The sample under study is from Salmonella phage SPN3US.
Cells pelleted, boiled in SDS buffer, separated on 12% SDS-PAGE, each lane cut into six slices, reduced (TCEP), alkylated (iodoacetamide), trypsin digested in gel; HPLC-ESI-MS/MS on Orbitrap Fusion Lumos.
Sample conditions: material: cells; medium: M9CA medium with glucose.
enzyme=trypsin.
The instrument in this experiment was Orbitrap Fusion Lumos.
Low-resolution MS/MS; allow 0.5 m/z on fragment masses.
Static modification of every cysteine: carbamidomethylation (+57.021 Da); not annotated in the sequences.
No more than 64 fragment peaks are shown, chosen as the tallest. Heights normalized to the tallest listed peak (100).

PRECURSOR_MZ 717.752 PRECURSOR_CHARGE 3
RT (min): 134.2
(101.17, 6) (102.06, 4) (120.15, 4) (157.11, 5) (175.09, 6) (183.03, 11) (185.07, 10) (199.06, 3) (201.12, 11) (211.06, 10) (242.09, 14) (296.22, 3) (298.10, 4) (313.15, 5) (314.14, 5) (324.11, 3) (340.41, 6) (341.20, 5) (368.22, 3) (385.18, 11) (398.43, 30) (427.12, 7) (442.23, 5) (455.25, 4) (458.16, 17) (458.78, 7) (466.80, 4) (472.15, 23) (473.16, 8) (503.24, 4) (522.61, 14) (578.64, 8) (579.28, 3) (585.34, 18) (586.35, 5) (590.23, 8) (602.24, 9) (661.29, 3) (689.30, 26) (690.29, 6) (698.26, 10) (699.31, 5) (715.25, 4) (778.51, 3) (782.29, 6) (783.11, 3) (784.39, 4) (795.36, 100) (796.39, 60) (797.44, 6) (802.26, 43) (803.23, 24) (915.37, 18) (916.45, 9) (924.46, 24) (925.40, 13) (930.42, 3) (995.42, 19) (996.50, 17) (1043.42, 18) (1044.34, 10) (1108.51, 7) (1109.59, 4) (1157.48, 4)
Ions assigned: 175.09 -> y1; 185.07 -> b2; 298.10 -> b3; 385.18 -> y3; 398.43 -> y7²⁺; 427.12 -> b4; 458.16 -> b8²⁺; 472.15 -> y4; 473.16 -> y4+i; 522.61 -> b9²⁺; 578.64 -> b10²⁺; 585.34 -> y5; 586.35 -> y5+i; 590.23 -> b5; 689.30 -> b6; 690.29 -> b6+i; 698.26 -> y6; 699.31 -> y6+i; 795.36 -> y7; 796.39 -> y7+i; 802.26 -> b7; 803.23 -> b7+i; 915.37 -> b8; 916.45 -> b8+i; 924.46 -> y8; 925.40 -> y8+i; 995.42 -> y9; 1043.42 -> b9; 1044.34 -> b9+i; 1108.51 -> y10; 1109.59 -> y10+i
Best candidate: SPIEYVLIQLAEPLLSPIR
ID confidence: very strong
Modified residues: none
Elemental formula: C101H167N23O28
Monoisotopic mass: 2150.2351 Da
Explained intensity: 75%
Bonds covered: 16 of 18
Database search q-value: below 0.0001
Order taken from the database: S1-P2, P17-I18